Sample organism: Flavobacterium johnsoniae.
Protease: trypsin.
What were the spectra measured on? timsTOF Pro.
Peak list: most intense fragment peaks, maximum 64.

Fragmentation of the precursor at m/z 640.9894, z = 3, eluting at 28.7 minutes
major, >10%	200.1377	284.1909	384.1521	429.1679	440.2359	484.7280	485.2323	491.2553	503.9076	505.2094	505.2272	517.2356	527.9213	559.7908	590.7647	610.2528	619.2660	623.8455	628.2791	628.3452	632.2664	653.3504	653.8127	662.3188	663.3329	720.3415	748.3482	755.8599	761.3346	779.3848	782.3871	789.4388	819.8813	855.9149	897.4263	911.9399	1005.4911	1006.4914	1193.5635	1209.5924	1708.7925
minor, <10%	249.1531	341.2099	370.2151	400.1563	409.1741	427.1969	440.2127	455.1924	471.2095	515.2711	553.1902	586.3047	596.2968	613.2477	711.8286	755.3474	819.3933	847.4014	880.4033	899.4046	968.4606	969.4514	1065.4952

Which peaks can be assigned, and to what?
y4+ (440.24), y6+ +NV (653.35), y7+ +E (782.39), y8+ +D (897.43), y9+ +A (968.46), y9++ (484.73), y11+ +QL (1209.59), y12++ +N (662.32), y14++ +AN(+0.98) (755.35), y16++ +GA (819.39), y17+ +A (1708.79), y8-NH3+ (880.40), y8-H2O++ (440.21), y11-H2O++ (596.30), y12-NH3++ (653.81), int AN(+0.98)NQ (429.17)

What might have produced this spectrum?
VIAGAAN(+0.98)NQLADENVHGAR (fairly high); else VIAGAANN(+0.98)QLADENVHGAR (very low)